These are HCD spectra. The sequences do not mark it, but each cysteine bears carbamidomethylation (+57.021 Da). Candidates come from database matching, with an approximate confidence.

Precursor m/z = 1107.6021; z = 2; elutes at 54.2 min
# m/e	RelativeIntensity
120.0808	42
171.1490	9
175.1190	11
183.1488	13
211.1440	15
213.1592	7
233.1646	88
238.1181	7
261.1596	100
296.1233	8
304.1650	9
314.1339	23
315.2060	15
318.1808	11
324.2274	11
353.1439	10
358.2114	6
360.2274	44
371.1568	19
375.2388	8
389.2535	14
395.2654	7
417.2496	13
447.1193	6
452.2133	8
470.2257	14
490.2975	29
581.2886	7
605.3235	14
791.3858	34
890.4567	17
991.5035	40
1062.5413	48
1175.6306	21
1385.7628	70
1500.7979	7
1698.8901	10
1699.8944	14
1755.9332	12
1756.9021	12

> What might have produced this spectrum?
FIVVGPTDPILATVGEN(+0.98)TTLR (very strong)

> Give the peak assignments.
261.16	b2
233.16	a2
1385.76	y13
1062.54	y10
360.23	b3
120.08	immonium F
991.50	y9
791.39	y7
490.30	y4
314.13	internal-PTD
1175.63	y11
371.16	internal-GPTD
890.46	y8
211.14	internal-PI
389.25	y3
1699.89	y16 isotope
605.32	y5
183.15	internal-PI-CO
175.12	y1
324.23	internal-PIL
1698.89	y16
296.12	internal-PTD-H2O
213.16	internal-IV
395.27	internal-PILA
1500.80	y14

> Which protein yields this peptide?
Butyrophilin subfamily 2 member A1 (BTN2A1, Q7KYR7), residues 30 to 50.

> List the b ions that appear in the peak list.
b2 and b3.